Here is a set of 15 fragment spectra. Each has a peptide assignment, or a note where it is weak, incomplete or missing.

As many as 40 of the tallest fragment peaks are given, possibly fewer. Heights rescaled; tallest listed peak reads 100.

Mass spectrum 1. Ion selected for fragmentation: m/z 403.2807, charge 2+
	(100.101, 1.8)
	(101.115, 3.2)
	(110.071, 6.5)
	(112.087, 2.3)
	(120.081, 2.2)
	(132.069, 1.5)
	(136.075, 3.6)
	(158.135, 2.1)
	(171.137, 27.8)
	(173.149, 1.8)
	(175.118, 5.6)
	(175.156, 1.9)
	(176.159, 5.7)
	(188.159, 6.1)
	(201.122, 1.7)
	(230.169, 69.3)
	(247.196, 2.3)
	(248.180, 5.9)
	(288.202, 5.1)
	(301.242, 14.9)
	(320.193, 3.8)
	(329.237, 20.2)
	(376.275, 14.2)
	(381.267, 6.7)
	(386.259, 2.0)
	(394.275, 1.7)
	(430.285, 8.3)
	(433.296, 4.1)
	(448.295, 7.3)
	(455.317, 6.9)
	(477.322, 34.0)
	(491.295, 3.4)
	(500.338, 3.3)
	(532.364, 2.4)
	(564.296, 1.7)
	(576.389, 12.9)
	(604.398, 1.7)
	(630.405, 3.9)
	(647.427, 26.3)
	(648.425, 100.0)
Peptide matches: unassigned

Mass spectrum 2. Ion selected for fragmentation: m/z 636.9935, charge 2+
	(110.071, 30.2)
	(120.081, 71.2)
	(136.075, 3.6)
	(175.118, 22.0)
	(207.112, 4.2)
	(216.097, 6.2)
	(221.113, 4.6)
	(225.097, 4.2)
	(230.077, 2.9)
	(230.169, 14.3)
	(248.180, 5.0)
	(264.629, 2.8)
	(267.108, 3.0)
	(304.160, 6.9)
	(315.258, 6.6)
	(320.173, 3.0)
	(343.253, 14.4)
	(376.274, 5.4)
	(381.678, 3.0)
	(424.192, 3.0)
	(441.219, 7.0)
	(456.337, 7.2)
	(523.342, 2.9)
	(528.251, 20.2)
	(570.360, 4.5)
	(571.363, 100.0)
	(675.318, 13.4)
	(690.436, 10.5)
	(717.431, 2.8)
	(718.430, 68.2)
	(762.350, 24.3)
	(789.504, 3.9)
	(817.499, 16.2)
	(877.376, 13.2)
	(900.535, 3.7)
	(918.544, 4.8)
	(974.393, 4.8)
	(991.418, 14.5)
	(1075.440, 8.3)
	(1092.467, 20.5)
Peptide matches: no peptide assigned

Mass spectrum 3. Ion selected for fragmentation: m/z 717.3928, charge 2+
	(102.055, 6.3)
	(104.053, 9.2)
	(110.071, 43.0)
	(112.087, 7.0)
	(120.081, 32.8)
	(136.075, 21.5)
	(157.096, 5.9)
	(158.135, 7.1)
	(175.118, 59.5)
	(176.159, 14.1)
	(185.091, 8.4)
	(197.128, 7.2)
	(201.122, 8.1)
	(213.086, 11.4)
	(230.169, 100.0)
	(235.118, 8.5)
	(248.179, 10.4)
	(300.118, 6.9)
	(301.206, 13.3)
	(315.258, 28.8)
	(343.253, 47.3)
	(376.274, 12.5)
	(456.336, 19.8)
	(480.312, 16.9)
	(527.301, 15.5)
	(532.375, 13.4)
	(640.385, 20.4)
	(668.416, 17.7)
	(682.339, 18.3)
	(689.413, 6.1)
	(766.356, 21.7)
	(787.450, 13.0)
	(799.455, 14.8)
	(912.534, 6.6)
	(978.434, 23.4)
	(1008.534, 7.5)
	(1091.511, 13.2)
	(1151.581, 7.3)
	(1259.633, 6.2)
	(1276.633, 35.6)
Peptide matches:
1. [+229.1629]-ILPDMIMTDR (confidence 70%)
Peak labels:
230.169	intact tag
175.118	y1
343.253	b1
315.258	a1
978.434	y8
766.356	y6
456.336	b2
668.416	b4
799.455	b5
1091.511	y9
104.053	Imm-M
112.087	Imm-R-NH3
912.534	b6

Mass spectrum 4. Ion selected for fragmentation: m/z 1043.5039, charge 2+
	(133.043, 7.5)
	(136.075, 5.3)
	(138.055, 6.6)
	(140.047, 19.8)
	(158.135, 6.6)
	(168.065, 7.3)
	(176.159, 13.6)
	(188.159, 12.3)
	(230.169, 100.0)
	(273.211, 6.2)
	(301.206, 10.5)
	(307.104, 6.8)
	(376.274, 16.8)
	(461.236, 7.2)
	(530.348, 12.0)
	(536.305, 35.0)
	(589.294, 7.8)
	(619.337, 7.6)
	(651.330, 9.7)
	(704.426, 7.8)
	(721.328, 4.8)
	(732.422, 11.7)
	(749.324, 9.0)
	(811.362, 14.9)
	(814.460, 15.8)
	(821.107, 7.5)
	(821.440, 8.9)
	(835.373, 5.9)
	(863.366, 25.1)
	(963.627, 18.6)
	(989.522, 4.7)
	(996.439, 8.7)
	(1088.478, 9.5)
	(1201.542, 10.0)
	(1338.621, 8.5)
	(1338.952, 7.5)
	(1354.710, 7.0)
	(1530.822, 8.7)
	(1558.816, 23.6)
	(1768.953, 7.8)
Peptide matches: no peptide assigned

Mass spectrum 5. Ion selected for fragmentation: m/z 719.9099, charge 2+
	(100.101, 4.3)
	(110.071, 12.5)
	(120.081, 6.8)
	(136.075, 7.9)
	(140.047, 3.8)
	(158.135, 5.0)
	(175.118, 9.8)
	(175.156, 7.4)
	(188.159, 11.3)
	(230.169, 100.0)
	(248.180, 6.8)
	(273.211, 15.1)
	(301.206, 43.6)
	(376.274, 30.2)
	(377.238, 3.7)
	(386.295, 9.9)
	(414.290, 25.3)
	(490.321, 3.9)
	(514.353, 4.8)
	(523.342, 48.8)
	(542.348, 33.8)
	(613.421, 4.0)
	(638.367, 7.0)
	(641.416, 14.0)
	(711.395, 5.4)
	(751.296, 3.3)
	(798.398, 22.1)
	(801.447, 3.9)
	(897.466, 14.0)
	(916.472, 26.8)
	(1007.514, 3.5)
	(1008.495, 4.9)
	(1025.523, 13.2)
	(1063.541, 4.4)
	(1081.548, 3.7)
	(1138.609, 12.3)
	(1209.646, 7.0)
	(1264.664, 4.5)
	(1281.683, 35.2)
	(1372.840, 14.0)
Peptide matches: unknown

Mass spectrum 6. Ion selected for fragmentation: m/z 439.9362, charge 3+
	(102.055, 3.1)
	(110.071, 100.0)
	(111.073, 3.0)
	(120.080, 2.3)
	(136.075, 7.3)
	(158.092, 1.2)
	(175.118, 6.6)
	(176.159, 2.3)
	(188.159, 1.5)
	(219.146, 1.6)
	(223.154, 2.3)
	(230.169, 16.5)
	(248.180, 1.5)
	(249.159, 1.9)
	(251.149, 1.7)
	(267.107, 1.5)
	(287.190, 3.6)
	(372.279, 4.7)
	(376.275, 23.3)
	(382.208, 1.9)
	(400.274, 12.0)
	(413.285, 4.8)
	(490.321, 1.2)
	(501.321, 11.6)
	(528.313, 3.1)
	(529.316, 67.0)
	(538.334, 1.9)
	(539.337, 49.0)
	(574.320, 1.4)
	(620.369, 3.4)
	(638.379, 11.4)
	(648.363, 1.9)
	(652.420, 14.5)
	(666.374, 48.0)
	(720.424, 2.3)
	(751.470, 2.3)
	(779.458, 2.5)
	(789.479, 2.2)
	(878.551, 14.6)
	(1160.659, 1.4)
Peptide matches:
1. [+229.1629]-GLEHLYK[+229.1629] (confidence 95%)
Modifications: a TMT 6/10/11-plex tag on the N-terminus and a TMT 6/10/11-plex tag on K7
Precursor mass error: +0.7 ppm
Peak labels:
110.071	Imm-H
529.316	b3
539.337	y2
666.374	b4
376.275	y1
230.169	intact tag
652.420	y3
400.274	b2
501.321	a3
638.379	a4
136.075	Imm-Y
372.279	a2
287.190	b1
102.055	Imm-E
111.073	Imm-H 13C
779.458	b5
223.154	int HL-CO
789.479	y4
648.363	b4-H2O
251.149	int HL
267.107	int EH

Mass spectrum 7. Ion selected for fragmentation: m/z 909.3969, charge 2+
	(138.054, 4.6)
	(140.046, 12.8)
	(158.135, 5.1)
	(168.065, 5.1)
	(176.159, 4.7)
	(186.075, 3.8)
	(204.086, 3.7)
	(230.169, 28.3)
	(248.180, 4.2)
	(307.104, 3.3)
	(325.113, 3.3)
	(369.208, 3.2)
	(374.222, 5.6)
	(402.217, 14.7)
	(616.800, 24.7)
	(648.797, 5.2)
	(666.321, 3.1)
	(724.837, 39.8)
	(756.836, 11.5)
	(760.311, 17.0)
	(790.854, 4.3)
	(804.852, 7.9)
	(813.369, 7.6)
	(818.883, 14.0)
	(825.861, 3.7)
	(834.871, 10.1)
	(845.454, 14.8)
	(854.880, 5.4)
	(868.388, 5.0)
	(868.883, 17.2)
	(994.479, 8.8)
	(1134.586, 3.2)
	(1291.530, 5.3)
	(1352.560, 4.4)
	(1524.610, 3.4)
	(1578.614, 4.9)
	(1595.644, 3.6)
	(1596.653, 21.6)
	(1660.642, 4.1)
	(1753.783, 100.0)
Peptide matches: unknown

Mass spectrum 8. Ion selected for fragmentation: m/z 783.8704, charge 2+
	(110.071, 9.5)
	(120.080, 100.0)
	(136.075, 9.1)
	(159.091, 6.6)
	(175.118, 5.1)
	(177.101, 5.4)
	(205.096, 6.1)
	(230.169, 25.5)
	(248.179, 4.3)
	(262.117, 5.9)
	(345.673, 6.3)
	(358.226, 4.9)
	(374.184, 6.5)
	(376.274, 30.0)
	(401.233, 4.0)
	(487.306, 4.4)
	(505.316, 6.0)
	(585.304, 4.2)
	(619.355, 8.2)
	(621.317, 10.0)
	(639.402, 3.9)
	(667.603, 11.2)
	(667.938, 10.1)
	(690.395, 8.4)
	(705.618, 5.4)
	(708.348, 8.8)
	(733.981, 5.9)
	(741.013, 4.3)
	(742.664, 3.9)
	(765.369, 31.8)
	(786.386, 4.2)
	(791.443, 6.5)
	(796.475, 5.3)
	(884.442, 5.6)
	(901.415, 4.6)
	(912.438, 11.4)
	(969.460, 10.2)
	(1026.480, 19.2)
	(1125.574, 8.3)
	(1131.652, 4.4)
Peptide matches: unidentified

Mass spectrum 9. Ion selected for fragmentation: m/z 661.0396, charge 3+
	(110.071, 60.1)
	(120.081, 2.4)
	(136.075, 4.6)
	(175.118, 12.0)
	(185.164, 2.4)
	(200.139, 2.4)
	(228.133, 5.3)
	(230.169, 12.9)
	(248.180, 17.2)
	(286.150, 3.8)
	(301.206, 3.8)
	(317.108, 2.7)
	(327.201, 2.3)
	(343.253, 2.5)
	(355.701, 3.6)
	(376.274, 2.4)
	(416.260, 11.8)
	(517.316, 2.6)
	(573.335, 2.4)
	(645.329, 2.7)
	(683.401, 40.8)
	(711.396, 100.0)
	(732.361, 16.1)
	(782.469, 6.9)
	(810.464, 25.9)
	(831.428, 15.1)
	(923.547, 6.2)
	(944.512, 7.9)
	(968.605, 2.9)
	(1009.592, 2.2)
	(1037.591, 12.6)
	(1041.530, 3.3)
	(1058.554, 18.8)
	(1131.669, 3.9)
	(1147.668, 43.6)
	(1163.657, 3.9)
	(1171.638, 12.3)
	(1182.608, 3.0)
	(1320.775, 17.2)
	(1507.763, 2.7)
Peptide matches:
1. [+229.1629]-ISSGHVINLVSNDIQR (confidence 99%)
Modifications: a TMT 6/10/11-plex tag on the N-terminus
Precursor mass error: +0.7 ppm
Peak labels:
711.396	b5
110.071	Imm-H
683.401	a5
810.464	b6
1058.554	y9
732.361	y6
831.428	y7
230.169	intact tag
1037.591	b8
1171.638	y10
175.118	y1
416.260	y3
944.512	y8
782.469	a6
923.547	b7
228.133	int IN
286.150	y2-NH3
1041.530	y9-NH3
645.329	y5
317.108	int SND
517.316	b3
343.253	b1
200.139	int IN-CO
327.201	int VIN
1009.592	a8

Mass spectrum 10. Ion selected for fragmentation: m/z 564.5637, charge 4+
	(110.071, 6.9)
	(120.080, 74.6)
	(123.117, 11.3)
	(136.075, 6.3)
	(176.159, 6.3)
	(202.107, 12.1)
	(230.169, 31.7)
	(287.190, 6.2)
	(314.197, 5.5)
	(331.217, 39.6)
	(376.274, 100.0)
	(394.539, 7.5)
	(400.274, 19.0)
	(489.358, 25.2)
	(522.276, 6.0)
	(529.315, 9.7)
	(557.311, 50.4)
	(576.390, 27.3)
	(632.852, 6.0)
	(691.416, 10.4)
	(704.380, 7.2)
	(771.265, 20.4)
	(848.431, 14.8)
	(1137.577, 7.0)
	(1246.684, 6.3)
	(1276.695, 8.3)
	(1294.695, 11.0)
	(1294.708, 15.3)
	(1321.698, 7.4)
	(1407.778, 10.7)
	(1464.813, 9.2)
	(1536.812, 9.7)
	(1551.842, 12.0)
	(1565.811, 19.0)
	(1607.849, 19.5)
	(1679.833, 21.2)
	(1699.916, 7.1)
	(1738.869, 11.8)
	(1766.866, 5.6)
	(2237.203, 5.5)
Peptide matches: no peptide assigned

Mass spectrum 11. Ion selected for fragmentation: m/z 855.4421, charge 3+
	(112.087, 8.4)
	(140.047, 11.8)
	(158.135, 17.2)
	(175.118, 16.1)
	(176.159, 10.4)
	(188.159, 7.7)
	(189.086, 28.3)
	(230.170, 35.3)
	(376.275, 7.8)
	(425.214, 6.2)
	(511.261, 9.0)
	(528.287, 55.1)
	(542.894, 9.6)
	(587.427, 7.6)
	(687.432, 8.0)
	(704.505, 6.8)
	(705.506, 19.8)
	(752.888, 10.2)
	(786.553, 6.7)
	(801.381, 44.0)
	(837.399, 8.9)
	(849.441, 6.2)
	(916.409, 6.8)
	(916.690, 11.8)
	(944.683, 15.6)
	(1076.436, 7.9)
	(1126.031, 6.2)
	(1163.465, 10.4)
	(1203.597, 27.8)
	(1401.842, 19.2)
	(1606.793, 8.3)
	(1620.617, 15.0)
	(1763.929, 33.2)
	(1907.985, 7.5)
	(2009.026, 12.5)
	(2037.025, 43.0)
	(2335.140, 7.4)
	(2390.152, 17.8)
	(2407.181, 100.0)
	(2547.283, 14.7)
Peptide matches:
1. [+229.1629]-K[+229.1629]K[+229.1629]PAC[+57.0215]ESC[+57.0215]DSGEPAQGR (confidence 99%)
Modifications: a TMT 6/10/11-plex tag on the N-terminus, a TMT 6/10/11-plex tag on K1, a TMT 6/10/11-plex tag on K2, carbamidomethylation on C5 and carbamidomethylation on C8
Precursor mass error: -1.8 ppm
Peak labels:
528.287	y5
801.381	y8
2037.025	b12
230.170	intact tag
1763.929	b9
1401.842	b6
175.118	y1
944.683	b2
1620.617	y15
2009.026	a12
916.690	a2
1163.465	y11
511.261	y5-NH3
112.087	Imm-R-NH3
1076.436	y10
587.427	b1
1907.985	b11
916.409	y9
849.441	prec-H2O+++

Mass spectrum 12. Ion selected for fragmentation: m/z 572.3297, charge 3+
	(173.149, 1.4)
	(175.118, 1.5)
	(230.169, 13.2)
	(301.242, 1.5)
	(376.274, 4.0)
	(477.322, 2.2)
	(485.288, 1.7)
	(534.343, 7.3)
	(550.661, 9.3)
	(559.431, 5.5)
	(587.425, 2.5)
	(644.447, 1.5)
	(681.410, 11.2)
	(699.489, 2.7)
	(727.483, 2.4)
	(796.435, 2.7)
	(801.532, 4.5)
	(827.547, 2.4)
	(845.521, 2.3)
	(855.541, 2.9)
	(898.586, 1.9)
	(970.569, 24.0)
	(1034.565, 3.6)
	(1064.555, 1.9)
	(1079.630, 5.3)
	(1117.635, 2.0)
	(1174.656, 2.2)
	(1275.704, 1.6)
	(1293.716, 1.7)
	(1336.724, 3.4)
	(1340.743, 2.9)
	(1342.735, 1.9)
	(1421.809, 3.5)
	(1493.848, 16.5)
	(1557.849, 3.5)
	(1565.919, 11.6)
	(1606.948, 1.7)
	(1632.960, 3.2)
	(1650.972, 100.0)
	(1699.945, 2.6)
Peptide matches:
1. [+229.1629]-K[+229.1629]GM[+15.9949]QDFGTK[+229.1629] (confidence 90%)
Modifications: a TMT 6/10/11-plex tag on the N-terminus, a TMT 6/10/11-plex tag on K1, oxidation on M3 and a TMT 6/10/11-plex tag on K9
Precursor mass error: -1.1 ppm
Peak labels:
970.569	b5-CH4SO
230.169	intact tag
681.410	y4
534.343	y3
559.431	a1
376.274	y1
1034.565	b5
855.541	b4-CH4SO
796.435	y5
587.425	b1
727.483	b3-CH4SO
1174.656	b7-CH4SO
477.322	y2
1117.635	b6-CH4SO
1064.555	y8-CH4SO
1275.704	b8-CH4SO
644.447	b2

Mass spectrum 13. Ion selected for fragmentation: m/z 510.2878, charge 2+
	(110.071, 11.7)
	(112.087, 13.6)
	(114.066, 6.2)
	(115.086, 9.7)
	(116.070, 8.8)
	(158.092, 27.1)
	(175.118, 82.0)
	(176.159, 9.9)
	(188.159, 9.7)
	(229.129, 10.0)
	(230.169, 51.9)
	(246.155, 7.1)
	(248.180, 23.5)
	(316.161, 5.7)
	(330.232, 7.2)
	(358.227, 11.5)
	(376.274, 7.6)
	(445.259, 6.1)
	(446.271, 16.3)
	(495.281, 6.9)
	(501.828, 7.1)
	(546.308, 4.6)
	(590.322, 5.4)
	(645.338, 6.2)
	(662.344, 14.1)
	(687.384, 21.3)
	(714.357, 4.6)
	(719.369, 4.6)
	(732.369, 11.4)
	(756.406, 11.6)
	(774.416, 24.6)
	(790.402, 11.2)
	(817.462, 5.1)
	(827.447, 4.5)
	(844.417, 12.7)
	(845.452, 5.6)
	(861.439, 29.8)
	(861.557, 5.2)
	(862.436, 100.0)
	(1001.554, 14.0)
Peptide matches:
1. [+229.1629]-QSELSAR (confidence 90%)
Modifications: a TMT 6/10/11-plex tag on the N-terminus
Precursor mass error: +0.0 ppm
Peak labels:
175.118	y1
230.169	intact tag
158.092	y1-NH3
774.416	b5
687.384	b4
446.271	y4
662.344	y6
112.087	Imm-R-NH3
756.406	b5-H2O
358.227	b1
229.129	y2-NH3
330.232	a1
246.155	y2
445.259	b2
316.161	y3-NH3
845.452	b6
817.462	a6
546.308	a3
827.447	b6-H2O

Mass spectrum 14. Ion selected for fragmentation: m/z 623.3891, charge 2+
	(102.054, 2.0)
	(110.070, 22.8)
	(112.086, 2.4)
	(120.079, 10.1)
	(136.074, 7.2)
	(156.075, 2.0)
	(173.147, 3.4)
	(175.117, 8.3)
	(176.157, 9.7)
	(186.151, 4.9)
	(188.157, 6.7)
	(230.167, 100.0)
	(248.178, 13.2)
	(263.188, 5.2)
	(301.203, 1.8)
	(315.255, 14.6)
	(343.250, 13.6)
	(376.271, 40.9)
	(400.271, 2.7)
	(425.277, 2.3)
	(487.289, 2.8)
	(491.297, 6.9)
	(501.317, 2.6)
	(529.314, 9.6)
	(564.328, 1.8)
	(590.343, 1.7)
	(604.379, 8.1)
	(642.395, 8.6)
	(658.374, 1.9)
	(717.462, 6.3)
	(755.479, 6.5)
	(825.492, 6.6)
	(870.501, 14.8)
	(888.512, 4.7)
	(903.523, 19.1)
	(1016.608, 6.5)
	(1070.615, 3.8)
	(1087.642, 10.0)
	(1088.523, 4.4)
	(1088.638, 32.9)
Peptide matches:
1. [+229.1629]-IGELLDK[+229.1629] (confidence 95%)
Modifications: a TMT 6/10/11-plex tag on the N-terminus and a TMT 6/10/11-plex tag on K7
Precursor mass error: -8.8 ppm
Peak labels:
230.167	intact tag
376.271	y1
903.523	y6
870.501	b6
315.255	a1
343.250	b1
529.314	b3
642.395	b4
604.379	y3
491.297	y2
755.479	b5
717.462	y4
400.271	b2
501.317	a3
102.054	Imm-E

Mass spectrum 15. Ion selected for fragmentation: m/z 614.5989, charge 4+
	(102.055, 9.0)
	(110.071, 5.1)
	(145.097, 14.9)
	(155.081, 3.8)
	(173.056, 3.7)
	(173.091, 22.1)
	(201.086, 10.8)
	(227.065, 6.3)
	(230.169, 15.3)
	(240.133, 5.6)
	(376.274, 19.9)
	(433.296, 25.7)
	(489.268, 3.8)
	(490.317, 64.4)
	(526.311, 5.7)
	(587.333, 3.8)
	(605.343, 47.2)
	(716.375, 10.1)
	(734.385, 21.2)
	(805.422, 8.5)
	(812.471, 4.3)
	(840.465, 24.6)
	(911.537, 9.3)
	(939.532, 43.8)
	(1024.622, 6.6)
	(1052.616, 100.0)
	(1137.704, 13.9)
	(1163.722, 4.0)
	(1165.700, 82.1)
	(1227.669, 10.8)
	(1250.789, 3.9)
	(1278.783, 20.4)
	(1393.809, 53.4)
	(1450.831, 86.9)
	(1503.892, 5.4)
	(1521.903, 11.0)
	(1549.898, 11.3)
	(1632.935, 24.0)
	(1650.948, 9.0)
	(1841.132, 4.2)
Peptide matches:
1. [+229.1629]-RGPYHVLIIDGVTAEDGGK[+229.1629] (confidence 99%)
Modifications: a TMT 6/10/11-plex tag on the N-terminus and a TMT 6/10/11-plex tag on K19
Precursor mass error: +1.2 ppm
Peak labels:
1052.616	b7
1450.831	b11
1165.700	b8
490.317	y3
1393.809	b10
605.343	y4
939.532	b6
433.296	y2
840.465	b5
1632.935	b13-H2O
173.091	int TA
734.385	y5
1278.783	b9
376.274	y1
230.169	intact tag
145.097	int TA-CO
1137.704	a8
1549.898	b12
1521.903	a12
201.086	int AE
716.375	y5-H2O
911.537	a6
102.055	Imm-E
1650.948	b13
805.422	y6
1024.622	a7
110.071	Imm-H
812.471	a5
1250.789	a9
155.081	int GP
587.333	y4-H2O
173.056	int DG

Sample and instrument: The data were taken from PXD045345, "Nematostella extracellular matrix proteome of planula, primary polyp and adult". Source species: Nematostella vectensis. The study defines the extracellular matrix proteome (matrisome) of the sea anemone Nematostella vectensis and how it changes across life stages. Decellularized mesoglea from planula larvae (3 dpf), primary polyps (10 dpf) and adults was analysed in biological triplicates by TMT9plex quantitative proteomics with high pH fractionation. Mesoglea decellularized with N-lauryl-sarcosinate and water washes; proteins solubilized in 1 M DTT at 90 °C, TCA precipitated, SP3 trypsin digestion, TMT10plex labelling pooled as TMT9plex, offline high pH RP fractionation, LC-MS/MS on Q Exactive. The proteins underwent trypsin digestion. Note that the instrument was Q Exactive.